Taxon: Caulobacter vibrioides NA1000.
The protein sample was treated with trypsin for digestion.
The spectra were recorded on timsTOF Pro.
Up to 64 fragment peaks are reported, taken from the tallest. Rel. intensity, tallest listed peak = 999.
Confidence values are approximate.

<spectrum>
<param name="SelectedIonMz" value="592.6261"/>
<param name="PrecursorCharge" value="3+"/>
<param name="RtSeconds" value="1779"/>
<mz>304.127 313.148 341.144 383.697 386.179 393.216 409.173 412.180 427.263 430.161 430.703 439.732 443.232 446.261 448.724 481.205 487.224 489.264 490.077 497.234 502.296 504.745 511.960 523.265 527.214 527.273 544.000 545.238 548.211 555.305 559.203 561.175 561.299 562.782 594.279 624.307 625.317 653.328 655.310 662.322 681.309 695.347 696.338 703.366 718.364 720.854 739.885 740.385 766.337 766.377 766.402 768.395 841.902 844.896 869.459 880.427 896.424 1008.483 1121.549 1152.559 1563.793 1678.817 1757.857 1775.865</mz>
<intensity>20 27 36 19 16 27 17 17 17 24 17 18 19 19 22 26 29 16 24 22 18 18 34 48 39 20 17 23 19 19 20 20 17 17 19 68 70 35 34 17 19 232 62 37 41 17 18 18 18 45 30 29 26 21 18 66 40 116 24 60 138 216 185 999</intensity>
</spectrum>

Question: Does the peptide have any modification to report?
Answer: No modifications to list.

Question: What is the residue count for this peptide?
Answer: Residues: 17.

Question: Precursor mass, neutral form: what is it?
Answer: Using (m/z − 1.00728) × 3, the mass is 1774.856 Da.

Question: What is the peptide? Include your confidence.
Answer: PDGAADKIQNAATGQYR
Match probability: 99%

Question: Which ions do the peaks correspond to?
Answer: a4 at 313.148; b4 at 341.144; y7++ at 383.697; b5 at 412.180; b9++ at 448.724; b10-NH3++ at 497.234; y9++ at 504.745; y4 at 523.265; b6 at 527.214; y10++ at 561.299; y5 at 624.307; b7 at 655.310; y6 at 695.347; y13++ at 718.364; y7 at 766.377; b8 at 768.395; y8 at 880.427; y9 at 1008.483; y10 at 1121.549; b12 at 1152.559; y15 at 1563.793; y16 at 1678.817; parent at 1775.865

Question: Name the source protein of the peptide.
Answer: DUF4198 domain-containing protein (CCNA_03157, A0A0H3CE32), residues 76 to 92.